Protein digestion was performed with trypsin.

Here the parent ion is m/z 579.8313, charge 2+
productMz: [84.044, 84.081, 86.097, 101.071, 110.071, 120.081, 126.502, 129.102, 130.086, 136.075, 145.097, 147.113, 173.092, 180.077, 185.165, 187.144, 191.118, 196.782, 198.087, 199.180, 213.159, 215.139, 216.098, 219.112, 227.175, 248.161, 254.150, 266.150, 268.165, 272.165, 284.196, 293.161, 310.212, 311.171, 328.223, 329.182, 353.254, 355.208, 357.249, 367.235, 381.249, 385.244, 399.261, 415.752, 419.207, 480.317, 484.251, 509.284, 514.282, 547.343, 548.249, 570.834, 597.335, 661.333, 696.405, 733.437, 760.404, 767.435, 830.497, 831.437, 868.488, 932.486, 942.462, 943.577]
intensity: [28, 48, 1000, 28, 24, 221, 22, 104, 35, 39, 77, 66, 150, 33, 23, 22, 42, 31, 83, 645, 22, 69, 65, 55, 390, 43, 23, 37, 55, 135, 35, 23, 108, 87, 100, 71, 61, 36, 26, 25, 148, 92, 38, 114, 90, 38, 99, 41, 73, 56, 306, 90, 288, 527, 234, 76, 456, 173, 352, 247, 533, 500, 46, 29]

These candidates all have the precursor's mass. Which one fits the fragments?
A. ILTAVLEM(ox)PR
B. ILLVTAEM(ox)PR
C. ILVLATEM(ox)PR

Answer: A, ILTAVLEM(ox)PR. Per candidate, the matched b and y ions number 9 for A, 4 for B and 4 for C.

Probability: 0.99
Explained peaks:
mz,ion
419.207,y3
548.249,y4
661.333,y5
760.404,y6
831.437,y7
932.486,y8
227.175,b2
328.223,b3
399.261,b4
355.208,y3-64
484.251,y4-64
597.335,y5-64
696.405,y6-64
767.435,y7-64
868.488,y8-64
514.282,y9-18(2+)
310.212,b3-18
381.249,b4-18
480.317,b5-18
199.180,a2
145.097,internal TA-28
173.092,internal TA
185.165,internal VL-28
187.144,internal LT-28
213.159,internal VL
215.139,internal LT
284.196,internal AVL
385.244,internal LTAV
84.044,imm(E-18)
86.097,imm(L/I)
Looks chimeric with: QSLPSVSVLTK (2+), giving y1 147.113, b2 216.098, y2 248.161, b3 329.182, y5 547.343, y8 830.497, y9 943.577